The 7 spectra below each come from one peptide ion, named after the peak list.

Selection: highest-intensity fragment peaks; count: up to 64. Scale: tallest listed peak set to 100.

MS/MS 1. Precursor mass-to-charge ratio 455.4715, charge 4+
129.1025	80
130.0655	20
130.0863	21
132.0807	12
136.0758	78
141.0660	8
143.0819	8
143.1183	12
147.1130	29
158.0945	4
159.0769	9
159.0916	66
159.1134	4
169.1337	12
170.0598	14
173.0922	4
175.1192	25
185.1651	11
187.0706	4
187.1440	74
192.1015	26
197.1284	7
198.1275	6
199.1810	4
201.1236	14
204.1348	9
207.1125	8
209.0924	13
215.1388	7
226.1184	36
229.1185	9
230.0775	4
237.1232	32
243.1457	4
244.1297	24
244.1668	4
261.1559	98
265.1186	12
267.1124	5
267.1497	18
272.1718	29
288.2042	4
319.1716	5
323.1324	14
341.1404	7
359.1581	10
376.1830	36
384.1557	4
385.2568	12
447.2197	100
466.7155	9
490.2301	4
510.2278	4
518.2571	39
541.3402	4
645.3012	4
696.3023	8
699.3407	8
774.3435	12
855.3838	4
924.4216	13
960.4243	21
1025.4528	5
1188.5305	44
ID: YTKDHEWIDLAADNK (99%)
Calculated mass: 1817.8584 Da
Matched intensity: 62%
Peak identities:
129.1025	80	y1-H2O
130.0655	20	?
130.0863	21	y1-NH3
132.0807	12	?
136.0758	78	imm Y
141.0660	8	?
143.0819	8	AA internal
143.1183	12	?
147.1130	29	y1
158.0945	4	?
159.0769	9	AD-CO internal
159.0916	66	imm W
159.1134	4	?
169.1337	12	?
170.0598	14	?
173.0922	4	?
175.1192	25	?
185.1651	11	?
187.0706	4	AD internal
187.1440	74	?
192.1015	26	?
197.1284	7	?
198.1275	6	?
199.1810	4	?
201.1236	14	ID-CO internal
204.1348	9	?
207.1125	8	?
209.0924	13	?
215.1388	7	?
226.1184	36	?
229.1185	9	ID internal
230.0775	4	DN internal
237.1232	32	a2
243.1457	4	y2-H2O
244.1297	24	y2-NH3
244.1668	4	?
261.1559	98	y2
265.1186	12	b2
267.1124	5	?
267.1497	18	?
272.1718	29	?
288.2042	4	?
319.1716	5	?
323.1324	14	?
341.1404	7	?
359.1581	10	y3-NH3
376.1830	36	y3
384.1557	4	?
385.2568	12	?
447.2197	100	y4
466.7155	9	?
490.2301	4	b4-H2O
510.2278	4	KDHE internal
518.2571	39	y5
541.3402	4	?
645.3012	4	b5
696.3023	8	?
699.3407	8	?
774.3435	12	b6
855.3838	4	?
924.4216	13	?
960.4243	21	b7
1025.4528	5	?
1188.5305	44	b9

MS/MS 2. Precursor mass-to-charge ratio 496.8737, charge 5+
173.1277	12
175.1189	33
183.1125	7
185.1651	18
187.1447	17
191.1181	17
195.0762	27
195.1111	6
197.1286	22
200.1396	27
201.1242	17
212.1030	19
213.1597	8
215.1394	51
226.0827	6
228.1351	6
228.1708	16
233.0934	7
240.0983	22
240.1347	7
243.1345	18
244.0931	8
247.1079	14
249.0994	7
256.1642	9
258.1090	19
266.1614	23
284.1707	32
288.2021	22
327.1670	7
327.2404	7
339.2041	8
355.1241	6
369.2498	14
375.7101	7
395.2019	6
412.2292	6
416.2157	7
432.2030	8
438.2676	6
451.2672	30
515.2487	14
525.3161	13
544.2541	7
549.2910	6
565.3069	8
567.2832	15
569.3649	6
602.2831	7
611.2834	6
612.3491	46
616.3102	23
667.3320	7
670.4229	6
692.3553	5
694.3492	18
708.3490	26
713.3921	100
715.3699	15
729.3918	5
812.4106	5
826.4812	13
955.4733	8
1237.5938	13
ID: VKVLEQENLSKEQEITSLQHK (90%)
Calculated mass: 2479.3282 Da
Matched intensity: 29%
Peak identities:
173.1277	12	?
175.1189	33	?
183.1125	7	?
185.1651	18	?
187.1447	17	?
191.1181	17	?
195.0762	27	?
195.1111	6	?
197.1286	22	?
200.1396	27	?
201.1242	17	?
212.1030	19	?
213.1597	8	?
215.1394	51	?
226.0827	6	?
228.1351	6	?
228.1708	16	b2
233.0934	7	?
240.0983	22	?
240.1347	7	?
243.1345	18	?
244.0931	8	?
247.1079	14	?
249.0994	7	?
256.1642	9	?
258.1090	19	?
266.1614	23	y2-H2O
284.1707	32	y2
288.2021	22	?
327.1670	7	?
327.2404	7	b3
339.2041	8	?
355.1241	6	?
369.2498	14	?
375.7101	7	?
395.2019	6	y3-NH3
412.2292	6	y3
416.2157	7	?
432.2030	8	?
438.2676	6	?
451.2672	30	?
515.2487	14	KEQE internal
525.3161	13	y4
544.2541	7	?
549.2910	6	?
565.3069	8	?
567.2832	15	?
569.3649	6	b5
602.2831	7	?
611.2834	6	?
612.3491	46	y5
616.3102	23	?
667.3320	7	?
670.4229	6	?
692.3553	5	?
694.3492	18	?
708.3490	26	?
713.3921	100	y6
715.3699	15	?
729.3918	5	?
812.4106	5	?
826.4812	13	b7
955.4733	8	?
1237.5938	13	?

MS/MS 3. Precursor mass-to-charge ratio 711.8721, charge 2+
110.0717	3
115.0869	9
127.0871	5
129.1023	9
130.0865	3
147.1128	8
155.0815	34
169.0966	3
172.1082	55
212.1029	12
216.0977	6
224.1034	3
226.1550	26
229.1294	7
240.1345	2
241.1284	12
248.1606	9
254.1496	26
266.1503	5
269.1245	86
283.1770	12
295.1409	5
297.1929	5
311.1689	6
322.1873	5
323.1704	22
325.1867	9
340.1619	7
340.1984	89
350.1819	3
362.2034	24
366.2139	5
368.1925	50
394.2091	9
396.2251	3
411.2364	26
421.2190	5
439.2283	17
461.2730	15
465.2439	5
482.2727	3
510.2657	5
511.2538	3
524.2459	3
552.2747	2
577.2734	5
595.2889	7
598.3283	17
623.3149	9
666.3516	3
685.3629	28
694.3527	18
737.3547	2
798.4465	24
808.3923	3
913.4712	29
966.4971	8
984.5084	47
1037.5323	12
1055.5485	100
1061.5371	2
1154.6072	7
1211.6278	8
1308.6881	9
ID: GGPGVAADISHVNTK (99%)
Calculated mass: 1421.7263 Da
Matched intensity: 76%
Peak identities:
110.0717	3	imm H
115.0869	9	?
127.0871	5	GP-CO internal
129.1023	9	y1-H2O
130.0865	3	y1-NH3
147.1128	8	y1
155.0815	34	GP internal
169.0966	3	?
172.1082	55	?
212.1029	12	b3
216.0977	6	NT internal
224.1034	3	?
226.1550	26	?
229.1294	7	?
240.1345	2	?
241.1284	12	a4
248.1606	9	y2
254.1496	26	PGV internal
266.1503	5	?
269.1245	86	b4
283.1770	12	?
295.1409	5	?
297.1929	5	?
311.1689	6	GPGV internal
322.1873	5	?
323.1704	22	?
325.1867	9	PGVA internal
340.1619	7	?
340.1984	89	a5
350.1819	3	b5-H2O
362.2034	24	y3
366.2139	5	?
368.1925	50	b5
394.2091	9	?
396.2251	3	PGVAA internal
411.2364	26	a6
421.2190	5	b6-H2O
439.2283	17	b6
461.2730	15	y4
465.2439	5	?
482.2727	3	a7
510.2657	5	b7
511.2538	3	PGVAAD internal
524.2459	3	?
552.2747	2	?
577.2734	5	?
595.2889	7	?
598.3283	17	y5
623.3149	9	?
666.3516	3	?
685.3629	28	y6
694.3527	18	?
737.3547	2	?
798.4465	24	y7
808.3923	3	?
913.4712	29	y8
966.4971	8	y9-H2O
984.5084	47	y9
1037.5323	12	y10-H2O
1055.5485	100	y10
1061.5371	2	b12
1154.6072	7	y11
1211.6278	8	y12
1308.6881	9	y13

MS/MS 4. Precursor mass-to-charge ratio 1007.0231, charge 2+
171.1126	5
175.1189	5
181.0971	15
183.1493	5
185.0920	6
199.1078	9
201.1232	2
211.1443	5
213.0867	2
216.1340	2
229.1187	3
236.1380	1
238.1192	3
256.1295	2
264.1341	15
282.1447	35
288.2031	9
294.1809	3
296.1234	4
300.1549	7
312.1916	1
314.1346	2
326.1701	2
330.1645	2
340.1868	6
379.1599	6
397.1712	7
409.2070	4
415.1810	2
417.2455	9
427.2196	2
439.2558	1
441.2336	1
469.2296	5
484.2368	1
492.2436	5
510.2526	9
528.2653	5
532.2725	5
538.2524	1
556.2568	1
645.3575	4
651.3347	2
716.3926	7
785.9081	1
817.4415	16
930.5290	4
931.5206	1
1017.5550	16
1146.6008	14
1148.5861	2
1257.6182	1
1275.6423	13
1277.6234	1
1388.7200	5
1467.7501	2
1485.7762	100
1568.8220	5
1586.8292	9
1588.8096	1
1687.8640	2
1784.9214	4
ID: IDPTTPLEESITALDEIR (99%)
Calculated mass: 2012.0314 Da
Matched intensity: 87%
Peak identities:
171.1126	5	PT-CO internal
175.1189	5	y1
181.0971	15	PT-H2O internal
183.1493	5	PL-CO internal
185.0920	6	DP-CO internal
199.1078	9	PT internal
201.1232	2	a2
211.1443	5	PL internal
213.0867	2	DP internal
216.1340	2	?
229.1187	3	b2
236.1380	1	?
238.1192	3	?
256.1295	2	?
264.1341	15	?
282.1447	35	PTT-H2O internal
288.2031	9	y2
294.1809	3	TPL-H2O internal
296.1234	4	DPT-H2O internal
300.1549	7	PTT internal
312.1916	1	TPL internal
314.1346	2	DPT internal
326.1701	2	b3
330.1645	2	ESI internal
340.1868	6	PLE internal
379.1599	6	?
397.1712	7	?
409.2070	4	b4-H2O
415.1810	2	DPTT internal
417.2455	9	y3
427.2196	2	b4
439.2558	1	?
441.2336	1	TPLE internal
469.2296	5	PLEE internal
484.2368	1	?
492.2436	5	?
510.2526	9	b5-H2O
528.2653	5	b5
532.2725	5	y4
538.2524	1	?
556.2568	1	?
645.3575	4	y5
651.3347	2	?
716.3926	7	y6
785.9081	1	?
817.4415	16	y7
930.5290	4	y8
931.5206	1	?
1017.5550	16	y9
1146.6008	14	y10
1148.5861	2	?
1257.6182	1	y11-H2O
1275.6423	13	y11
1277.6234	1	?
1388.7200	5	y12
1467.7501	2	?
1485.7762	100	y13
1568.8220	5	y14-H2O
1586.8292	9	y14
1588.8096	1	?
1687.8640	2	y15
1784.9214	4	y16

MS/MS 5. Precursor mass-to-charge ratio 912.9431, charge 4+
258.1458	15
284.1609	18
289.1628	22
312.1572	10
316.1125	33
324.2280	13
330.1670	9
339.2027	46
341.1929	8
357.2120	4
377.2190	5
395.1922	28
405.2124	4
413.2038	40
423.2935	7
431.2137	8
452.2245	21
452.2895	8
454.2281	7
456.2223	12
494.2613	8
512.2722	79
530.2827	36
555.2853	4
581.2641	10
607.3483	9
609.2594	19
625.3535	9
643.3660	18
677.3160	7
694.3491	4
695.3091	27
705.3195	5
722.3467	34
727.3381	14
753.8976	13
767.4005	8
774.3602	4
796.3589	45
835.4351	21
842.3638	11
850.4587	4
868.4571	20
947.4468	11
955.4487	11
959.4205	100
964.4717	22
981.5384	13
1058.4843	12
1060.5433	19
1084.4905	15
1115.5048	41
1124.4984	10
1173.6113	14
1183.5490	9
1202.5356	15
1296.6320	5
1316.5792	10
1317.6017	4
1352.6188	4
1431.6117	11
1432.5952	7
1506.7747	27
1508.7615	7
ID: DITTVIPQIPPDNANIIEC(+57.02)IDNSGVYTNEYGGR (90%)
Calculated mass: 3647.7414 Da
Matched intensity: 55%
Peak identities:
258.1458	15	?
284.1609	18	?
289.1628	22	y3
312.1572	10	b3-H2O
316.1125	33	?
324.2280	13	?
330.1670	9	b3
339.2027	46	IPQ internal
341.1929	8	?
357.2120	4	?
377.2190	5	?
395.1922	28	?
405.2124	4	?
413.2038	40	b4-H2O
423.2935	7	?
431.2137	8	b4
452.2245	21	y4
452.2895	8	IPQI internal
454.2281	7	?
456.2223	12	?
494.2613	8	?
512.2722	79	b5-H2O
530.2827	36	b5
555.2853	4	?
581.2641	10	y5
607.3483	9	?
609.2594	19	PPDNAN internal
625.3535	9	b6-H2O
643.3660	18	b6
677.3160	7	?
694.3491	4	?
695.3091	27	y6
705.3195	5	?
722.3467	34	?
727.3381	14	?
753.8976	13	?
767.4005	8	?
774.3602	4	?
796.3589	45	y7
835.4351	21	?
842.3638	11	?
850.4587	4	b8-H2O
868.4571	20	?
947.4468	11	?
955.4487	11	?
959.4205	100	y8
964.4717	22	?
981.5384	13	?
1058.4843	12	y9
1060.5433	19	?
1084.4905	15	?
1115.5048	41	y10
1124.4984	10	?
1173.6113	14	?
1183.5490	9	?
1202.5356	15	y11
1296.6320	5	?
1316.5792	10	y12
1317.6017	4	?
1352.6188	4	?
1431.6117	11	y13
1432.5952	7	?
1506.7747	27	?
1508.7615	7	?

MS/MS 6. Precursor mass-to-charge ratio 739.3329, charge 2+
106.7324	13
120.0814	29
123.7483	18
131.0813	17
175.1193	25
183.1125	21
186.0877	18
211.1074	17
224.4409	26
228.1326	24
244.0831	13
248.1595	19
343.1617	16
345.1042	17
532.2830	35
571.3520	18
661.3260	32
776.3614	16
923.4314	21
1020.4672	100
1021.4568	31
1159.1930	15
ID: LNDDPFDEASQAR (99%)
Calculated mass: 1476.6481 Da
Matched intensity: 61%
Peak identities:
106.7324	13	?
120.0814	29	imm F
123.7483	18	?
131.0813	17	?
175.1193	25	y1
183.1125	21	?
186.0877	18	?
211.1074	17	b2-NH3
224.4409	26	?
228.1326	24	b2
244.0831	13	?
248.1595	19	?
343.1617	16	b3
345.1042	17	NDD internal
532.2830	35	y5
571.3520	18	?
661.3260	32	y6
776.3614	16	y7
923.4314	21	y8
1020.4672	100	y9
1021.4568	31	?
1159.1930	15	?

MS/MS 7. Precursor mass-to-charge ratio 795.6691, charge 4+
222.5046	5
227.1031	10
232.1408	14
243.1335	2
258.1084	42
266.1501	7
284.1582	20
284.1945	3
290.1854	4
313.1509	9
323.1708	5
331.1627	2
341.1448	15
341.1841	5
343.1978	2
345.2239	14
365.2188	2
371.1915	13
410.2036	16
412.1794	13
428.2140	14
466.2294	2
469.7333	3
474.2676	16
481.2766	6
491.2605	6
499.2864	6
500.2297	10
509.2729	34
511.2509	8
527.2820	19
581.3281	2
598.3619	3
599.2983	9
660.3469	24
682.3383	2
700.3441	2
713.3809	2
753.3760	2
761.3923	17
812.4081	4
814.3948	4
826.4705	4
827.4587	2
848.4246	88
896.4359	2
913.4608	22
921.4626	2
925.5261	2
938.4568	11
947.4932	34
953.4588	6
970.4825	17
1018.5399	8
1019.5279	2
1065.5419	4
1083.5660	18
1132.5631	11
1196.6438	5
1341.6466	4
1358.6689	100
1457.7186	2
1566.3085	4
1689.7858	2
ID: DAALEVTNVGLLVPVSGSVPENAVSTWEIGR (99%)
Calculated mass: 3178.6510 Da
Matched intensity: 81%
Peak identities:
222.5046	5	?
227.1031	10	PE internal
232.1408	14	y2
243.1335	2	LE internal
258.1084	42	b3
266.1501	7	PVS-H2O internal
284.1582	20	PVS internal
284.1945	3	GLL internal
290.1854	4	?
313.1509	9	?
323.1708	5	?
331.1627	2	VSGS internal
341.1448	15	PEN internal
341.1841	5	PVSG internal
343.1978	2	a4
345.2239	14	y3
365.2188	2	?
371.1915	13	b4
410.2036	16	?
412.1794	13	PENA internal
428.2140	14	PVSGS internal
466.2294	2	?
469.7333	3	?
474.2676	16	y4
481.2766	6	?
491.2605	6	?
499.2864	6	?
500.2297	10	b5
509.2729	34	?
511.2509	8	PENAV internal
527.2820	19	PVSGSV internal
581.3281	2	?
598.3619	3	?
599.2983	9	b6
660.3469	24	y5
682.3383	2	b7-H2O
700.3441	2	b7
713.3809	2	?
753.3760	2	?
761.3923	17	y6
812.4081	4	?
814.3948	4	b8
826.4705	4	?
827.4587	2	?
848.4246	88	y7
896.4359	2	b9-NH3
913.4608	22	b9
921.4626	2	?
925.5261	2	?
938.4568	11	?
947.4932	34	y8
953.4588	6	b10-NH3
970.4825	17	b10
1018.5399	8	y9
1019.5279	2	?
1065.5419	4	b11-H2O
1083.5660	18	b11
1132.5631	11	y10
1196.6438	5	b12
1341.6466	4	y12-NH3
1358.6689	100	y12
1457.7186	2	y13
1566.3085	4	?
1689.7858	2	?

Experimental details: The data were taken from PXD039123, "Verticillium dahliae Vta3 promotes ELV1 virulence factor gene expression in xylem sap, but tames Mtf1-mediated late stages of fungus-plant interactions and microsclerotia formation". Organism(s): Verticillium dahliae JR2. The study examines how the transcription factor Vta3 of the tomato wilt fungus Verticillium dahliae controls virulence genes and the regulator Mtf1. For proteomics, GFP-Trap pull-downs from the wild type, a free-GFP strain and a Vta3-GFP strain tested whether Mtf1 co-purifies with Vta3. The proteins had been digested by trypsin. The peptides were measured on Q Exactive HF. Peaks come from MaxQuant's processed lists, in which most multiply charged fragments are given as 1+.